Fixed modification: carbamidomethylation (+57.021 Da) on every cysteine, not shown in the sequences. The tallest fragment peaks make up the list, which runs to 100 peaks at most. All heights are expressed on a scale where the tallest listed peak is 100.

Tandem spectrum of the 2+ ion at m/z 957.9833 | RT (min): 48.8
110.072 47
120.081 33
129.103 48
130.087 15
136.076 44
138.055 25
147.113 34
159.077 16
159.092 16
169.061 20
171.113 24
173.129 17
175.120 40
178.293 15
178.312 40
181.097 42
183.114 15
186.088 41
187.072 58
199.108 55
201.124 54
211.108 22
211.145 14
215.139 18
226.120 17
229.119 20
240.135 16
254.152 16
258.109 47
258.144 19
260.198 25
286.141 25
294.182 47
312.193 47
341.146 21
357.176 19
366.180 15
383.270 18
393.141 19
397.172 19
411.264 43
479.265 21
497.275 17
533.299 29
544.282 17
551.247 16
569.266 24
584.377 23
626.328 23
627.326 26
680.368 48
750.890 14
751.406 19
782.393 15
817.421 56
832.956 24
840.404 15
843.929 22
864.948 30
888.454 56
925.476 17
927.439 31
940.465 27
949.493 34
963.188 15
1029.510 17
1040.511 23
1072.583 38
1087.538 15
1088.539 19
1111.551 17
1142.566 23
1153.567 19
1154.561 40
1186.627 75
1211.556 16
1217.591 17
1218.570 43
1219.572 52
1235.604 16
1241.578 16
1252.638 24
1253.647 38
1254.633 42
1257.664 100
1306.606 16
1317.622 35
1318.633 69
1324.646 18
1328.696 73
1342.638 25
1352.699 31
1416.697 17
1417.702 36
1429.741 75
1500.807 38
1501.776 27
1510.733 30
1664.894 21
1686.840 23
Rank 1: EVGEATAANLAAHFGTLDK
Probability correct: 99%
Other contenders: none close
Elemental formula: C83H131N23O29
Precursor mass error: +2.0 ppm
Matched intensity: 40%
Bonds covered: 13 of 18
Precursor neutral mass: 1913.952 Da
Order taken from the database: E1-V2, L10-A11, G15-D18
Peak assignments:
m/z 110.072: immonium H
m/z 120.081: immonium F
m/z 129.103: y1-H2O
m/z 130.087: y1-NH3
m/z 147.113: y1
m/z 201.124: a2
m/z 211.108: b2-H2O
m/z 229.119: b2
m/z 258.109: internal GEA
m/z 258.144: a3
m/z 286.141: b3
m/z 357.176: internal VGEA
m/z 397.172: b4-H2O
m/z 533.299: y5
m/z 569.266: b6-H2O
m/z 680.368: y6
m/z 750.890: y15(2+)
m/z 817.421: y7
m/z 843.929: y17(2+)
m/z 888.454: y8
m/z 1072.583: y10
m/z 1186.627: y11
m/z 1217.591: b13-H2O
m/z 1218.570: b13-NH3
m/z 1219.572: b13-NH3 13C
m/z 1235.604: b13
m/z 1257.664: y12
m/z 1328.696: y13
m/z 1429.741: y14
m/z 1500.807: y15
m/z 1686.840: y17

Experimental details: Cleavage enzyme: trypsin. The measurements used Orbitrap Fusion Lumos as the mass spectrometer and HCD for fragmentation.